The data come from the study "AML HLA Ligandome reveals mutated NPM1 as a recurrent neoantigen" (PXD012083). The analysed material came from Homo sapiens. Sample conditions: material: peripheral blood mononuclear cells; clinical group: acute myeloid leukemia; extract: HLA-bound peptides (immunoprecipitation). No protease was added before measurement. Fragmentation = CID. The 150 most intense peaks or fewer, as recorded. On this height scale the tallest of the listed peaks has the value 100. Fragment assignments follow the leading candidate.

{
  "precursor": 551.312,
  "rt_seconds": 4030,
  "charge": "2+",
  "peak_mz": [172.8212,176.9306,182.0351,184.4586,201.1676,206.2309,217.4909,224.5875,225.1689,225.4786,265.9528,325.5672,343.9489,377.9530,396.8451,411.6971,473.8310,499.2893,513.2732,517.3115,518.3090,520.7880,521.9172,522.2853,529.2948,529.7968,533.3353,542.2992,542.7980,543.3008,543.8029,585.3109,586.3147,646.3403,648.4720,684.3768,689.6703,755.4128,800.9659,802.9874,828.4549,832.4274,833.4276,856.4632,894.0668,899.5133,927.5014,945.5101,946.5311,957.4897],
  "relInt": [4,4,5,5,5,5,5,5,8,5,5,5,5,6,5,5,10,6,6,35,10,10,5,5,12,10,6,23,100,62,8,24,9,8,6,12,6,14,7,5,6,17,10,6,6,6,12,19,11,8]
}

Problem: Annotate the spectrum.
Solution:
y5: 517.3115
y6: 646.3403
y7: 832.4274
y8: 945.5101
b4: 585.3109
b5: 684.3768
b6: 755.4128
b7: 856.4632
b8: 927.5014
y5-H2O: 499.2893
parent-H2O++: 542.2992
parent-NH3++: 542.7980
parent-NH3++ 13C: 543.3008
parent-NH3++ 13C2: 543.8029
b4 13C: 586.3147
y7 13C: 833.4276

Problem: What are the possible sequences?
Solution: RLWEVATAR 99%

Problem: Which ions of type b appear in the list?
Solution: b4, b5, b6, b7 and b8.